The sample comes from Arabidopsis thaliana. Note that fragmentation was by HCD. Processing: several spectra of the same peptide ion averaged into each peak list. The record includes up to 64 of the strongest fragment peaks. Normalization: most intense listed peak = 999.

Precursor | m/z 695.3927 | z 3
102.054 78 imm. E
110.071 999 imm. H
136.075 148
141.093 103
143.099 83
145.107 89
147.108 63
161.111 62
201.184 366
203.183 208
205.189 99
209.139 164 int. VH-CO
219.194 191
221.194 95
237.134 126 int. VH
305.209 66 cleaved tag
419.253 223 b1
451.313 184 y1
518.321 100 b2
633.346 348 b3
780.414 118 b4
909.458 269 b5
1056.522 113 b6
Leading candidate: (itraq8)-NVDFEFVHVELK(itraq8), 99%
Formula: C83[13C]14H150N22[15N]2O26
Monoisotopic mass: 2083.1563 Da
Intensity explained: 65%
Cleavages seen: 7 of 11
Source protein: Glutathione S-transferase F6 (GSTF6, P42760)
Order not fixed by the main ion series: V7-L11